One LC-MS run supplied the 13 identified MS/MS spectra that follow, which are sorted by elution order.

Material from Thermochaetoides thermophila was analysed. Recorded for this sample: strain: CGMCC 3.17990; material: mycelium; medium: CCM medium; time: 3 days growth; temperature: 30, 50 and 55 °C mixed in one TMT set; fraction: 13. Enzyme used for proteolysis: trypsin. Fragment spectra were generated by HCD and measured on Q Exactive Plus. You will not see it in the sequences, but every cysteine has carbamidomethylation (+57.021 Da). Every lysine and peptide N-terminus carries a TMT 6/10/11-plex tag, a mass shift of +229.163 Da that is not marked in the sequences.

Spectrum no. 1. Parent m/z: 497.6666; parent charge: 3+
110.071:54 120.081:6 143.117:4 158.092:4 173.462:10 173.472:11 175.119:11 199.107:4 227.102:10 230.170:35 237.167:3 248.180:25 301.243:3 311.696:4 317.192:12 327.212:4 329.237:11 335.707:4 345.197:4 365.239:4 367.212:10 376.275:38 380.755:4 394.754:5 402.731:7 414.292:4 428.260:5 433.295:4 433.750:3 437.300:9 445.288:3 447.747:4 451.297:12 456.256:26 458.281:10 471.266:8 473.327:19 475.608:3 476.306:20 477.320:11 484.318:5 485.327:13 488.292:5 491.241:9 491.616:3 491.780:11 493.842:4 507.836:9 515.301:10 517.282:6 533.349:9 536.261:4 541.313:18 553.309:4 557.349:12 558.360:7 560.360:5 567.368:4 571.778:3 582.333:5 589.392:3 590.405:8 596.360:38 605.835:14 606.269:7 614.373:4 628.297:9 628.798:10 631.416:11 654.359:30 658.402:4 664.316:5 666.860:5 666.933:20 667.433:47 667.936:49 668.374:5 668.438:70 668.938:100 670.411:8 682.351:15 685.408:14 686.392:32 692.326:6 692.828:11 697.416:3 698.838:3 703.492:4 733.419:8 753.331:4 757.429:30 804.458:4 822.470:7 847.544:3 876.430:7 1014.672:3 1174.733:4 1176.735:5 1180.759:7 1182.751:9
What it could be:
1. GKGSLITK [90%]
Peak labels: 376.275 y1, 230.170 intact tag, 451.297 b5^2, 477.320 y2, 507.836 b6^2, 590.405 y3, 558.360 b7^2, 394.754 b4^2, 703.492 y4, 847.544 y6, 1014.672 b6

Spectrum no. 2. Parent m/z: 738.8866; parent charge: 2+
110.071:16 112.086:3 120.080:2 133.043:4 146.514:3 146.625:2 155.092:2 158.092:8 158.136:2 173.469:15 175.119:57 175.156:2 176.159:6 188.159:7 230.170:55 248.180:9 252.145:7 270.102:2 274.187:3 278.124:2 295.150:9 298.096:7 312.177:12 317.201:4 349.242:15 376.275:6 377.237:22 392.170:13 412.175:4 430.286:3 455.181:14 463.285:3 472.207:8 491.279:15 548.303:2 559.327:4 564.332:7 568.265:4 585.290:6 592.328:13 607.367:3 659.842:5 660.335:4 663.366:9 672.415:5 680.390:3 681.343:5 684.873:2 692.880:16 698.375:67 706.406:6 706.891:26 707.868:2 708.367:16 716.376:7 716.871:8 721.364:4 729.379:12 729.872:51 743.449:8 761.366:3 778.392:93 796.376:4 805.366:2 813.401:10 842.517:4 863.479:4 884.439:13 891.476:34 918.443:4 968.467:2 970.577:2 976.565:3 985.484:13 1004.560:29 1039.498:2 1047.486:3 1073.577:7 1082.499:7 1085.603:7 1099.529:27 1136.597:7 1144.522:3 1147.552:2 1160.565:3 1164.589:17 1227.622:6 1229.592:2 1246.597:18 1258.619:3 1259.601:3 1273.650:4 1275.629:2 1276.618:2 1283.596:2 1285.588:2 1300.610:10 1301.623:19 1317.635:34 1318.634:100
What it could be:
1. SLELAVQDGCR [98%]
Peak labels: 175.119 y1, 230.170 intact tag, 392.170 y3, 158.092 y1-NH3, 743.449 b5, 1085.603 b8, 672.415 b4, 133.043 immonium C(cam), 918.443 y8, 317.201 b1, 559.327 b3, 842.517 b6, 430.286 b2, 1047.486 y9, 1160.565 y10, 112.086 immonium R-NH3, 805.366 y7, 970.577 b7
Likely co-fragmented peptide: FNTADIICHR/2 at m/z 738.38, with 312.177 y2, 472.207 y3, 491.279 b2, 585.290 y4, 592.328 b3, 663.366 b4, 698.375 y5, 778.392 b5, 813.401 y6, 884.439 y7, 891.476 b6, 985.484 y8, 1004.560 b7, 1099.529 y9, 1164.589 b8

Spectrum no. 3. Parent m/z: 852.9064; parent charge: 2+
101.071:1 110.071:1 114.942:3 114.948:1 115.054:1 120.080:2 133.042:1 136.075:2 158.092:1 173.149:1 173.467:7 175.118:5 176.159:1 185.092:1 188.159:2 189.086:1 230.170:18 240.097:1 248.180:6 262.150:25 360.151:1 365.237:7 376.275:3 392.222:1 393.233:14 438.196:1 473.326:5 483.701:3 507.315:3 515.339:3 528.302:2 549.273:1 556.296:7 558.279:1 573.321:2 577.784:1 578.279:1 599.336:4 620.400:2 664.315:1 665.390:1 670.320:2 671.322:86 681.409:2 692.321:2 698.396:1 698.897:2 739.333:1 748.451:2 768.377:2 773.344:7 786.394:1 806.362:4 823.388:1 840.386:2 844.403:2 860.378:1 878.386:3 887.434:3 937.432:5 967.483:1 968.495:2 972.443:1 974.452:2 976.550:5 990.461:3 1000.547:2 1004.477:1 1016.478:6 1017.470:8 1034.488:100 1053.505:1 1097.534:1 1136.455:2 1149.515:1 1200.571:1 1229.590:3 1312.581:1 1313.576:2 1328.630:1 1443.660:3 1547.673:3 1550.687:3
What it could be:
1. YYDPPTSFQDSR [99%]
Peak labels: 1034.488 y9, 671.322 b3, 262.150 y2, 230.170 intact tag, 393.233 b1, 1017.470 y9-NH3, 365.237 a1, 556.296 b2, 1016.478 y9-H2O, 175.118 y1, 937.432 y8, 1443.660 b10, 840.386 y7, 528.302 a2, 136.075 immonium Y, 120.080 immonium F, 768.377 b4, 1313.576 y11 iso1, 1312.581 y11, 158.092 y1-NH3, 1149.515 y10, 1328.630 b9, 1053.505 b7, 101.071 immonium Q, 739.333 y6, 1200.571 b8, 360.151 y3-NH3, 189.086 int. TS

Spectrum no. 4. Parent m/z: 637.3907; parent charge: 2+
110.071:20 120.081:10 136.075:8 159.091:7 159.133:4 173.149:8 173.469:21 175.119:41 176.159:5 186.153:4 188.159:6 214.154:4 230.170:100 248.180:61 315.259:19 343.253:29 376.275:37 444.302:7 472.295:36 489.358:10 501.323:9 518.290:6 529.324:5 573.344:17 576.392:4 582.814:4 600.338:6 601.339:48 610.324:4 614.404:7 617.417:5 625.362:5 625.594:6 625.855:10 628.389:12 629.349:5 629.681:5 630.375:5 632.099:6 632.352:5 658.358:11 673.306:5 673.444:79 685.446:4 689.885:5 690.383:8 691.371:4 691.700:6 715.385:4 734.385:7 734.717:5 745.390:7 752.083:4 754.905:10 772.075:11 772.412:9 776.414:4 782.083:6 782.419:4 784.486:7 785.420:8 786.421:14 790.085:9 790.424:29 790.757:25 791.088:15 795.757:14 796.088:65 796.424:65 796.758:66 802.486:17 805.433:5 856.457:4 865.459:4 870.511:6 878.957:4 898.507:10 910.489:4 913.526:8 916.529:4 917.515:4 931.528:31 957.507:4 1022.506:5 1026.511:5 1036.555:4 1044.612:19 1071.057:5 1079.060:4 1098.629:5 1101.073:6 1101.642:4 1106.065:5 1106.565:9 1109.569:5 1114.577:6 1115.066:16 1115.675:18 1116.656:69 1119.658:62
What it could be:
1. LEEPSLK [99%]
Peak labels: 230.170 intact tag, 673.444 y4, 601.339 b3, 376.275 y1, 472.295 b2, 931.528 y6, 343.253 b1, 315.259 a1, 802.486 y5, 573.344 a3, 628.389 p-H2O^2, 898.507 b6, 489.358 y2, 913.526 y6-H2O, 785.420 b5, 444.302 a2, 870.511 a6, 576.392 y3

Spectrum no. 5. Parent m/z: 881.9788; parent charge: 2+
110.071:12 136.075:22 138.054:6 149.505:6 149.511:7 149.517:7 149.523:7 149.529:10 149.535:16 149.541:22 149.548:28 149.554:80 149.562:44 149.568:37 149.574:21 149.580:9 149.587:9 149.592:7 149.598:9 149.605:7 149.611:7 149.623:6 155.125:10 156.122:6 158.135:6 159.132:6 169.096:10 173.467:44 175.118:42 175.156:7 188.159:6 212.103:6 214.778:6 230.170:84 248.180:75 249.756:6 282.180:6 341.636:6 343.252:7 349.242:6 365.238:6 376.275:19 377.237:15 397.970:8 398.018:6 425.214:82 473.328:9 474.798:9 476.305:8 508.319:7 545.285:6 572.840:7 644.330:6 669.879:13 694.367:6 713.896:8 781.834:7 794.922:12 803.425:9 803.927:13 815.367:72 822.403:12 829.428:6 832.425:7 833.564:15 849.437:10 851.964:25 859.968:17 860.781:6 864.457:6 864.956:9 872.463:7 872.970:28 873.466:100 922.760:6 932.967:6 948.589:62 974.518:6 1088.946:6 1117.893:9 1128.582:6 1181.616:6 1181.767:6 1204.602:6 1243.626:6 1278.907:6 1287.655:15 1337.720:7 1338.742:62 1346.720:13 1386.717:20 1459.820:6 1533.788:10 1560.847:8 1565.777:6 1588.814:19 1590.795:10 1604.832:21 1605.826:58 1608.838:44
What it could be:
1. FVKDQFDSYR [99%]
Peak labels: 873.466 p-NH3^2, 230.170 intact tag, 425.214 y3, 815.367 y6, 1338.742 b7, 948.589 b4, 175.118 y1, 872.970 p-H2O^2, 136.075 immonium Y, 1386.717 y9, 377.237 b1, 1287.655 y8, 833.564 b3, 669.879 b7^2, 794.922 b9^2, 476.305 b2, 349.242 a1, 644.330 y8^2

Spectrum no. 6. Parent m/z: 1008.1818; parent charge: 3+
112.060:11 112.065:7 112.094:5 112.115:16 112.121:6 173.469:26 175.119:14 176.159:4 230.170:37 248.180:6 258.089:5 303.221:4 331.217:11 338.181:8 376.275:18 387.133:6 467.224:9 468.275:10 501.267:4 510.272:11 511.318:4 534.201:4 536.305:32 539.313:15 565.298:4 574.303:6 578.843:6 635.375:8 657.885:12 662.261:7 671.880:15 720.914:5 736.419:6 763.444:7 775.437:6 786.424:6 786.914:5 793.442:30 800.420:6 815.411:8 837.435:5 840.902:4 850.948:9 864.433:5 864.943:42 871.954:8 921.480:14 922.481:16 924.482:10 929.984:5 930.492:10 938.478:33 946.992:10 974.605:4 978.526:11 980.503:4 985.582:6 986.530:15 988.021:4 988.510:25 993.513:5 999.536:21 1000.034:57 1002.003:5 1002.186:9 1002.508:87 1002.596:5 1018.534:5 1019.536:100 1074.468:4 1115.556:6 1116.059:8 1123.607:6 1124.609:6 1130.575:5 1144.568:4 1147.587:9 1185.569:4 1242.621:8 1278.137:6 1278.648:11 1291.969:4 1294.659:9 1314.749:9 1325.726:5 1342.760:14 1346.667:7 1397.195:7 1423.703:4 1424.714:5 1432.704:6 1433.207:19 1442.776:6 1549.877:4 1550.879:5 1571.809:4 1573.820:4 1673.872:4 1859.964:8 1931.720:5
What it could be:
1. THAPRPLPGWPCEFQPEGTVCK [99%]
Peak labels: 1019.536 y7, 1002.508 b15^2, 864.943 b13^2, 230.170 intact tag, 938.478 b14^2, 536.305 y2, 793.442 y5, 376.275 y1, 922.481 y6, 539.313 b3, 671.880 b10^2, 1342.760 b10, 331.217 b1, 510.272 y7^2, 1278.648 y20^2 iso1, 468.275 b2, 1294.659 y9, 1147.587 y8, 1002.186 p-H2O^3, 1116.059 b17^2 iso1, 635.375 y3, 1242.621 y19^2, 1346.667 y21^2, 662.261 int. PCEFQ, 736.419 y4, 578.843 b9^2, 574.303 y8^2, 775.437 b5-NH3, 985.582 b7-NH3, 1278.137 y20^2, 800.420 b12^2, 387.133 int. PCE, 1115.556 b17^2, 1130.575 y8-NH3, 1424.714 y10 iso1, 258.089 int. PC, 1002.596 b7, 1325.726 b10-NH3, 974.605 a7, 511.318 a3, 565.298 y8-H2O^2, 1423.703 y10, 840.902 y12^2, 501.267 y7-H2O^2, 303.221 a1, 534.201 int. PCEF

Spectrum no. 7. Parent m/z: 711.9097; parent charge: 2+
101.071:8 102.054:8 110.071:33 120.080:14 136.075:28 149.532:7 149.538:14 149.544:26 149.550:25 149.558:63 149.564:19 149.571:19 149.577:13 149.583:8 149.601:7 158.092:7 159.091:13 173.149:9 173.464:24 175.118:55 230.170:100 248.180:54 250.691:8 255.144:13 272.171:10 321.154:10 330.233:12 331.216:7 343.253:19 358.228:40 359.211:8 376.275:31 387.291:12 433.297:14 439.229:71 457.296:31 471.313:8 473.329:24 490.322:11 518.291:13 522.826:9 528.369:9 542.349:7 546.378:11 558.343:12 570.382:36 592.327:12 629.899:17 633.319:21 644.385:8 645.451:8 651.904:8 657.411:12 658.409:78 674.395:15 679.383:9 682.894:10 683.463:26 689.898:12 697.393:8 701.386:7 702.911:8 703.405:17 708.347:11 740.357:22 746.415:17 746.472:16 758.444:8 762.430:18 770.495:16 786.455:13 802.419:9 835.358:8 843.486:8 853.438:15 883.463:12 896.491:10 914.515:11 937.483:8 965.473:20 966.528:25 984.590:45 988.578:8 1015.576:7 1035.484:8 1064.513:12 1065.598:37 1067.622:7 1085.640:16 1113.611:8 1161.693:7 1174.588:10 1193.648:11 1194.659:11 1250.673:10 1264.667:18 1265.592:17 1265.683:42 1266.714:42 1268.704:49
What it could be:
1. QVLISVDTYR [99%]
Peak labels: 230.170 intact tag, 439.229 y3, 175.118 y1, 984.590 b7, 358.228 b1, 1065.598 y9, 570.382 b3, 457.296 b2, 136.075 immonium Y, 683.463 b4, 966.528 y8, 740.357 y6, 1085.640 b8, 770.495 b5, 853.438 y7, 330.233 a1, 321.154 y2-NH3, 101.071 immonium Q, 158.092 y1-NH3, 1067.622 b8-H2O

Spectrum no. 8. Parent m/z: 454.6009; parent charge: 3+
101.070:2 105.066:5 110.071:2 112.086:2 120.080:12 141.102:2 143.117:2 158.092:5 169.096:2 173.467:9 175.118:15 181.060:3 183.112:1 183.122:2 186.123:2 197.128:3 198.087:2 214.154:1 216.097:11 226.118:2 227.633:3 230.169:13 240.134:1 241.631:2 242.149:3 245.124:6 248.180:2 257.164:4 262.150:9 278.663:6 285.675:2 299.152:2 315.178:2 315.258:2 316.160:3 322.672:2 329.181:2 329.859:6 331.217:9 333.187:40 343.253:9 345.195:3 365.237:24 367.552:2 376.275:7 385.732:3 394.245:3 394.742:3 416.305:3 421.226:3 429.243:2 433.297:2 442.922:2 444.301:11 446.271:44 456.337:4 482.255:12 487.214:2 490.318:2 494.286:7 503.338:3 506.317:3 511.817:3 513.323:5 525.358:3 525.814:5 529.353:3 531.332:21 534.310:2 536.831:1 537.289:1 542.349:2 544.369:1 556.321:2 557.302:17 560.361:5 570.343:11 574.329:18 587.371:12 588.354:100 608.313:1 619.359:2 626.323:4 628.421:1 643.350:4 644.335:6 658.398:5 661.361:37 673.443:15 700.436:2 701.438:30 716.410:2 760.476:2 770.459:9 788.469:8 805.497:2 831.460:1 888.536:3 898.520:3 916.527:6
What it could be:
1. TLSGLSQLASR [99%]
Peak labels: 588.354 b4, 446.271 y4, 333.187 y3, 661.361 y6, 701.438 b5, 531.332 b3, 574.329 y5, 557.302 y5-NH3, 175.118 y1, 673.443 a5, 230.169 intact tag, 444.301 b2, 216.097 int. SQ, 570.343 b4-H2O, 262.150 y2, 331.217 b1, 770.459 b6-H2O, 788.469 b6, 245.124 y2-NH3, 644.335 y6-NH3, 278.663 y5-H2O^2, 916.527 b7, 560.361 a4, 513.323 b3-H2O, 158.092 y1-NH3, 643.350 y6-H2O, 316.160 y3-NH3, 888.536 a7, 242.149 int. QL, 416.305 a2, 898.520 b7-H2O, 503.338 a3, 315.178 y3-H2O, 556.321 y5-H2O, 101.070 immonium Q, 329.181 int. LSQ, 198.087 int. SQ-H2O, 322.672 y6-NH3^2, 429.243 y4-NH3, 760.476 a6, 112.086 immonium R-NH3, 831.460 y8, 214.154 int. QL-CO

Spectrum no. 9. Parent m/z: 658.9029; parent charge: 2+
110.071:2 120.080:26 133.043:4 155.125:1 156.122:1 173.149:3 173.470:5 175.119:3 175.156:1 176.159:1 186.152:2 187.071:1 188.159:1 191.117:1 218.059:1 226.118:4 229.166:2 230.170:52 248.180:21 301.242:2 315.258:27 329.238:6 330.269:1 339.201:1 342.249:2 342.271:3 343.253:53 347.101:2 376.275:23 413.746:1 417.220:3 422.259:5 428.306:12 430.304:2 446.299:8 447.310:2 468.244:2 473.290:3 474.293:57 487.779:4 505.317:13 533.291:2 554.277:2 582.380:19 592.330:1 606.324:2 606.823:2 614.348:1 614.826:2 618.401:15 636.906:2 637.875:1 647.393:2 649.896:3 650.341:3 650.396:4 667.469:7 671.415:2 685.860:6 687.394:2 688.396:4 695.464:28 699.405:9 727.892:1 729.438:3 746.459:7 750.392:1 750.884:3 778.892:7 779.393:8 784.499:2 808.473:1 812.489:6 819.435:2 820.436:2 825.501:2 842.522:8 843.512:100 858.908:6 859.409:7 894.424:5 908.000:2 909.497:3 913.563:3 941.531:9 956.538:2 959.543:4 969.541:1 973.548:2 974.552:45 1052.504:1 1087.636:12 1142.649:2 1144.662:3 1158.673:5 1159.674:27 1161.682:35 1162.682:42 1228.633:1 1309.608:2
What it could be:
1. IMPQLEK [99%]
Peak labels: 843.512 y5, 474.293 b2, 343.253 b1, 230.170 intact tag, 974.552 y6, 315.258 a1, 376.275 y1, 618.401 y3, 505.317 y2, 941.531 b6, 699.405 b4, 446.299 a2, 746.459 y4, 812.489 b5, 422.259 y5^2, 650.396 p-H2O^2 iso1, 487.779 y6^2, 226.118 int. PQ, 649.896 p-H2O^2, 729.438 y4-NH3, 825.501 y5-H2O, 468.244 int. PQLE, 956.538 y6-H2O, 339.201 int. PQL, 413.746 y5-NH3^2

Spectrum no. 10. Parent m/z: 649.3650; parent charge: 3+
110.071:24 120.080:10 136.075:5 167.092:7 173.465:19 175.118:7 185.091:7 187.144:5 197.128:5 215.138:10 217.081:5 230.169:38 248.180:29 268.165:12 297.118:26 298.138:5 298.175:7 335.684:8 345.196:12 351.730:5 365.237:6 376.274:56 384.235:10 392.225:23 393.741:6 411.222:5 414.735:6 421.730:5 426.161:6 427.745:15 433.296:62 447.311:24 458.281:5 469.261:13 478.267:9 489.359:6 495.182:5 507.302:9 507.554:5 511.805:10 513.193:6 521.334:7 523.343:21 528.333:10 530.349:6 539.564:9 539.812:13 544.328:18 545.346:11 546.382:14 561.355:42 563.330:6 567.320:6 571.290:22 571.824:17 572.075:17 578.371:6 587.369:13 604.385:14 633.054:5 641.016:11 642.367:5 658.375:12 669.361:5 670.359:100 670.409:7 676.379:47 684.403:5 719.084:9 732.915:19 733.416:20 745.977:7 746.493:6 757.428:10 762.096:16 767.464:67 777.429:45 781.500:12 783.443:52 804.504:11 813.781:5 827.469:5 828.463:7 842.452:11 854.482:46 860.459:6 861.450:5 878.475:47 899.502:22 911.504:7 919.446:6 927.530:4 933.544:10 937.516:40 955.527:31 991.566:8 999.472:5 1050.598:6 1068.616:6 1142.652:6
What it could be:
1. DPEVLATLTTDQGK [99%]
Peak labels: 670.359 b4, 433.296 y2, 376.274 y1, 783.443 b5, 878.475 y6, 676.379 y4, 854.482 b6, 777.429 y5, 561.355 y3, 937.516 b7-H2O, 230.169 intact tag, 955.527 b7, 571.290 b3, 544.328 y3-NH3, 658.375 y4-H2O, 345.196 b1, 215.138 int. TL, 991.566 y7, 1050.598 b8-H2O, 860.459 y6-H2O, 1068.616 b8, 217.081 int. TD, 642.367 a4, 197.128 int. TL-H2O, 861.450 y6-NH3, 187.144 int. TL-CO, 927.530 a7

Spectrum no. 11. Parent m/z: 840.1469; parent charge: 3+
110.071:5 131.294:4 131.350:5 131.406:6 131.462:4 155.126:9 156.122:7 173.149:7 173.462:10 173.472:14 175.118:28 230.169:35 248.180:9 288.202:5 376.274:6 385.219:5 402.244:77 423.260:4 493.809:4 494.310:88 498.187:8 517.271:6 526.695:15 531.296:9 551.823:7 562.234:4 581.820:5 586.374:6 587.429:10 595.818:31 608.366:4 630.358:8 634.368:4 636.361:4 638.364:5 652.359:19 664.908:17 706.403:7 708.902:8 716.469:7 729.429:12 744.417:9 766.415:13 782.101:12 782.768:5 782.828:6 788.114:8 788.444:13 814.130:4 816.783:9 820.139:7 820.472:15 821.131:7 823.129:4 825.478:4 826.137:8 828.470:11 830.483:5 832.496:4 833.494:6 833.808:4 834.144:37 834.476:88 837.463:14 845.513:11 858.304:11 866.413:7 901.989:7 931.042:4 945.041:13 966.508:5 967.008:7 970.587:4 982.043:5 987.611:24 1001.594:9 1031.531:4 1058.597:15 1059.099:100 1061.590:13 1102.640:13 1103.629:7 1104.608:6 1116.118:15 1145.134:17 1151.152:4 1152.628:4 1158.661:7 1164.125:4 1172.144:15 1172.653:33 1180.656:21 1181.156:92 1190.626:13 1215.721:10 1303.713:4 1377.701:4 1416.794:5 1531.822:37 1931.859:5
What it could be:
1. KEESEEILDKIDNLR [99%]
Peak labels: 1059.099 b12^2, 494.310 y6^2, 834.476 p-NH3^3, 402.244 y3, 834.144 p-H2O^3, 1531.822 b9, 230.169 intact tag, 1172.653 b14^2, 595.818 b6^2, 175.118 y1, 987.611 y6, 652.359 b7^2, 664.908 y9^2, 1116.118 b13^2, 837.463 y12^2, 766.415 b9^2, 1102.640 y7, 1061.590 b5, 1190.626 b6, 945.041 b10^2, 729.429 y10^2, 845.513 b3, 1215.721 y8, 587.429 b1, 531.296 b5^2, 1001.594 b11^2, 708.902 b8^2, 630.358 y5, 901.989 y13^2, 551.823 y7^2, 967.008 y14^2 iso1, 716.469 b2, 586.374 int. LDK, 517.271 y4, 288.202 y2, 385.219 y3-NH3, 1416.794 b8, 966.508 y14^2, 608.366 y8^2, 970.587 y6-NH3, 1303.713 b7, 423.260 b3^2

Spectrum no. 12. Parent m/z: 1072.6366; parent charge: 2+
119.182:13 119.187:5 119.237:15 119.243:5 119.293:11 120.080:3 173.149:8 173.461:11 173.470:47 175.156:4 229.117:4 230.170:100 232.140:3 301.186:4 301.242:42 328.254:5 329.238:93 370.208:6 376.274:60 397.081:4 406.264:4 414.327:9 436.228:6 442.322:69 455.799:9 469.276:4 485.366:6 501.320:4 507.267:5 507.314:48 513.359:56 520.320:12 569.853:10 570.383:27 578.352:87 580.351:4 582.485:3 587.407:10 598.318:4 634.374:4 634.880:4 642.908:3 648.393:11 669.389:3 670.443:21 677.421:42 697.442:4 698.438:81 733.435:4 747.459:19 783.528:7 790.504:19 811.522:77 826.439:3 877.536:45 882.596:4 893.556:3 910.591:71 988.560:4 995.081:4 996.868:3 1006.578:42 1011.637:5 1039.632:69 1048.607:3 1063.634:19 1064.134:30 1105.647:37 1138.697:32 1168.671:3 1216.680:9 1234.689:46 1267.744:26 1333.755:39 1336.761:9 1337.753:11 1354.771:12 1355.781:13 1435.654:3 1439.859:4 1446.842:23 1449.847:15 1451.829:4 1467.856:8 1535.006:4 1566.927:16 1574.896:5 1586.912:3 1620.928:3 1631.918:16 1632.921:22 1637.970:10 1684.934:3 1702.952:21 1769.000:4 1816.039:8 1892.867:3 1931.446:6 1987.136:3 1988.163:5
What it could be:
1. VIAGQLVEVESLVAMK [99%]
Peak labels: 230.170 intact tag, 329.238 b1, 578.352 y3, 698.438 b5, 811.522 b6, 910.591 b7, 442.322 b2, 1039.632 b8, 376.274 y1, 513.359 b3, 507.314 y2, 1234.689 y9, 877.536 y6, 677.421 y4, 1006.578 y7, 301.242 a1, 1333.755 y10, 1105.647 y8, 1138.697 b9, 1064.134 p-NH3^2, 570.383 b4, 1267.744 b10, 1446.842 y11, 1632.921 y13 iso1, 670.443 a5, 1702.952 y14, 790.504 y5, 1063.634 p-H2O^2, 1566.927 b13, 1631.918 y13, 1449.847 b12-H2O, 1355.781 b11 iso1, 1354.771 b11, 1337.753 b11-NH3, 1637.970 b14, 1336.761 b11-H2O, 414.327 a2, 1216.680 y9-H2O, 1816.039 y15, 1467.856 b12, 783.528 a6, 370.208 int. IAGQ, 485.366 a3, 1011.637 a8, 1574.896 y12, 1769.000 b15, 229.117 int. VE, 882.596 a7, 1439.859 a12, 988.560 y7-H2O, 1684.934 y14-H2O, 1620.928 b14-NH3, 893.556 b7-NH3

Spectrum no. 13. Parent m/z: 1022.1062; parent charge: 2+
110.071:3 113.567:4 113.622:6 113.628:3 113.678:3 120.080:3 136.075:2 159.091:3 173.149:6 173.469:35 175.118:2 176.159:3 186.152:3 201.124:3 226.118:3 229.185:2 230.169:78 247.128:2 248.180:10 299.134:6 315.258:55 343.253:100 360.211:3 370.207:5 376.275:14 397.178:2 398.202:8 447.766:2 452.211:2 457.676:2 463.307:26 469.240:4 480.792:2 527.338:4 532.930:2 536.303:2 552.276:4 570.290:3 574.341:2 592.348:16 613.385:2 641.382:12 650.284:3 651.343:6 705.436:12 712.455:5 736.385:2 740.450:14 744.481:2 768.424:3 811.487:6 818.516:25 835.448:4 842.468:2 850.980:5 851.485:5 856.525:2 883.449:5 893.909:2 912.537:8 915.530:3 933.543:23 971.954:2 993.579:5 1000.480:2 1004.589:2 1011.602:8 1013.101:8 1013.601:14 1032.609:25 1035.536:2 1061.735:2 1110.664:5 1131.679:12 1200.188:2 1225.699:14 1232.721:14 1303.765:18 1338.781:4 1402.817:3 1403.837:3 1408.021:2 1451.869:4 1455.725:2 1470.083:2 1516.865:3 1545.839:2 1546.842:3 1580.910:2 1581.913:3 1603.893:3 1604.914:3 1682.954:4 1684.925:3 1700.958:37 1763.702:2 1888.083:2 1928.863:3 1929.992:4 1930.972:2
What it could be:
1. IPSNVATVVDLLESK [99%]
Peak labels: 343.253 b1, 230.169 intact tag, 315.258 a1, 1700.958 y14, 463.307 y2, 818.516 y5, 1032.609 y7, 933.543 y6, 1303.765 y10, 592.348 y3, 740.450 b5, 1232.721 y9, 376.275 y1, 1225.699 b10, 1013.601 p-NH3^2, 1131.679 y8, 641.382 b4, 705.436 y4, 398.202 int. PSNV, 912.537 b7, 1013.101 p-H2O^2, 1011.602 b8, 811.487 b6, 299.134 int. PSN, 851.485 y14^2 iso1, 1110.664 b9, 712.455 a5, 850.980 y14^2, 993.579 b8-H2O, 1338.781 b11, 1682.954 y14-H2O, 1451.869 b12, 469.240 int. PSNVA, 527.338 b3, 1516.865 y12, 915.530 y6-H2O, 201.124 int. TV, 570.290 int. PSNVAT, 1581.913 b13 iso1, 1603.893 y13, 1402.817 y11, 1580.910 b13, 613.385 a4, 574.341 y3-H2O, 842.468 y14-NH3^2